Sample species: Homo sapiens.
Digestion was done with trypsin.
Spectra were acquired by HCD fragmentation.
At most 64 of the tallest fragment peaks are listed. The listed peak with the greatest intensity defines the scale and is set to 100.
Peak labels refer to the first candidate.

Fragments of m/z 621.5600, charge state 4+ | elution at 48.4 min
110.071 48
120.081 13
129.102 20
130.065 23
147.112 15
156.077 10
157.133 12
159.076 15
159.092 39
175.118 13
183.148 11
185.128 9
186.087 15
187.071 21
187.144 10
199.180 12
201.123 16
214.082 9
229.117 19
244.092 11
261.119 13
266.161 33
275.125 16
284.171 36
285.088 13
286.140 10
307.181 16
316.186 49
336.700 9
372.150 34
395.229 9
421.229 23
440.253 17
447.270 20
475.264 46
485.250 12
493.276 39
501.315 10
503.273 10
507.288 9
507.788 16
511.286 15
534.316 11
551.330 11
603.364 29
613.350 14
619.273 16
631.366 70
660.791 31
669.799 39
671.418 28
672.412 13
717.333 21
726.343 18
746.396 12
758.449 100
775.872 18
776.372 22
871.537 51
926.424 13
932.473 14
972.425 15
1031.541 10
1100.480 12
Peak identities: y1 +K at 147.112, y2 +H at 284.171, y3 +H at 421.229, y4 +L at 534.316, y5 +P at 631.366, y5 2+ at 316.186, y6 +D at 746.396, y7 +W at 932.473, y8 +V at 1031.541, b15 2+ at 776.372, y1-H2O at 129.102, y2-H2O at 266.161, a2 at 187.071, immonium H at 110.071, immonium W at 159.092
First choice: [Acetyl]-GDLLASGSDDQHTIVWDPLHHK (highly likely)
Elemental formula: C109H163N31O36
Calculated monoisotopic mass: 2482.1877 Da
Error: +9.3 ppm
Matched intensity: 31%
Cleavages seen: 8 of 21
From protein: WD and tetratricopeptide repeats protein 1 (WDTC1, Q8N5D0)
Protein positions: 59-80
Precursor neutral mass: 2482.211 Da
Order not fixed by the main ion series: G1-I14